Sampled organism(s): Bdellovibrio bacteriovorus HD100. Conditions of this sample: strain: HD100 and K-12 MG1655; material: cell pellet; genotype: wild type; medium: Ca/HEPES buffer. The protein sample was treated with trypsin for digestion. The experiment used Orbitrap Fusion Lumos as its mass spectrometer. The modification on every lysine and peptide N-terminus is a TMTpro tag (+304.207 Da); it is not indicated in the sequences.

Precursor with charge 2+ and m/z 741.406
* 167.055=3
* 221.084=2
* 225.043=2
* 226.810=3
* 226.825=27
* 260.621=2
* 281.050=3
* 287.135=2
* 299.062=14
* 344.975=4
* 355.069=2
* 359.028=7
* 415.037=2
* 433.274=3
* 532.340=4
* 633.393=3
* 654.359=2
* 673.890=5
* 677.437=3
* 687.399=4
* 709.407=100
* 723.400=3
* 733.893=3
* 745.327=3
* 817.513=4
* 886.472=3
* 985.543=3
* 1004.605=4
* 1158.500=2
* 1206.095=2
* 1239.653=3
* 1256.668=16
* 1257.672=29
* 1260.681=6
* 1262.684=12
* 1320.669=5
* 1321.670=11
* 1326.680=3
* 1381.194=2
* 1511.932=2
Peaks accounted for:
b2: 433.274
b3: 532.340
b4: 633.393
precursor-CH4SO 2+: 709.407
b6: 817.513
y9-CH4SO: 886.472
y10-CH4SO: 985.543
Peptide: GAVTIATNM(ox)AGR [very likely, 90%]
PTMs: oxidation on M9
Molecular formula: C55[13C]7H109N17[15N]2O20S
Explained intensity: 38%
Bond coverage: 4 of 11